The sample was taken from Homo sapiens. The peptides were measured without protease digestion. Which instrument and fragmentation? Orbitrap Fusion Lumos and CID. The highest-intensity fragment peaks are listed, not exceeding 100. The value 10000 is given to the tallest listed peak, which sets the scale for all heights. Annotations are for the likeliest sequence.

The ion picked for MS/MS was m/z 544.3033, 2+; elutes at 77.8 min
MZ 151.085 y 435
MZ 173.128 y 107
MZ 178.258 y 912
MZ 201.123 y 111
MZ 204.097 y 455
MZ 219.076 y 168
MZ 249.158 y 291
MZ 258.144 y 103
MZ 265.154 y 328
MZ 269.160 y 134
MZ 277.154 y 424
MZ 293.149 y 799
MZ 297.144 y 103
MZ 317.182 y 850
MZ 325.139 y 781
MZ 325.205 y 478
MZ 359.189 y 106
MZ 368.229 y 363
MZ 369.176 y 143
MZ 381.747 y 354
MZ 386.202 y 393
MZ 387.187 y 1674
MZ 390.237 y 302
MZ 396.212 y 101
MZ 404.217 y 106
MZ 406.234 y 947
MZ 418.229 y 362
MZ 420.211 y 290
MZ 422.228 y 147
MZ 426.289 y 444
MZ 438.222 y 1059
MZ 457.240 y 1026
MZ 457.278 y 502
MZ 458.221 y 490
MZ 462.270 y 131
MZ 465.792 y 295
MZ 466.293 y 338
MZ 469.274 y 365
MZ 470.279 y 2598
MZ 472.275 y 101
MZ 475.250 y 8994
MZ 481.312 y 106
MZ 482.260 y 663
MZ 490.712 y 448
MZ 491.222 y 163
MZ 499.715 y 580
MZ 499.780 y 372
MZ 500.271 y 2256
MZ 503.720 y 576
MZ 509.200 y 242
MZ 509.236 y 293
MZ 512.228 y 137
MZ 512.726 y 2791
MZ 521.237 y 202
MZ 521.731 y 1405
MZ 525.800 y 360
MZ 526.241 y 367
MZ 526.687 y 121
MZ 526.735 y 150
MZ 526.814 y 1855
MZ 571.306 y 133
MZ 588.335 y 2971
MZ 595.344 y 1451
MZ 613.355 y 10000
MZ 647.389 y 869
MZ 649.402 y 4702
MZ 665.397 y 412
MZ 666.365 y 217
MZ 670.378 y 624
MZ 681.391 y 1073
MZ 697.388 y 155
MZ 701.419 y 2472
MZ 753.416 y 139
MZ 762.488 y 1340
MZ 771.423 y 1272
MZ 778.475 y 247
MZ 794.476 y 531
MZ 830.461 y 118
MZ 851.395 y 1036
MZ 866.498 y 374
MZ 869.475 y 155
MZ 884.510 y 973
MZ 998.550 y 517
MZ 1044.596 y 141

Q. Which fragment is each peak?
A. 204.097 = y2 | 317.182 = y3 | 418.229 = y4 | 475.250 = y5 | 588.335 = y6 | 701.419 = y7 | 830.461 = y8 | 201.123 = b2 | 258.144 = b3 | 387.187 = b4 | 500.271 = b5 | 613.355 = b6 | 670.378 = b7 | 771.423 = b8 | 884.510 = b9 | 998.550 = b10 | 457.240 = y5-H2O | 458.221 = y5-NH3 | 571.306 = y6-NH3 | 869.475 = y9-H2O | 369.176 = b4-H2O | 482.260 = b5-H2O | 595.344 = b6-H2O | 753.416 = b8-H2O | 866.498 = b9-H2O | 173.128 = a2 | 359.189 = a4 | 472.275 = a5 | 386.202 = int(GTLN)

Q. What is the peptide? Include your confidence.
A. SLGELIGTLNA
Confidence: 99%

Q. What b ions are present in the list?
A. b2, b3, b4, b5, b6, b7, b8, b9 and b10.

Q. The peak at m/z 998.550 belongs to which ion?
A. Ion b10 is the peak at m/z 998.550: the first 10 residues (SLGELIGTLN), charge 1+.

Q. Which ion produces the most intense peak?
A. The peak at m/z 613.355 comes from b6, that is, the first 6 residues (SLGELI), charge 1+.

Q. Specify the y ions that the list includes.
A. y2, y3, y4, y5, y6, y7 and y8.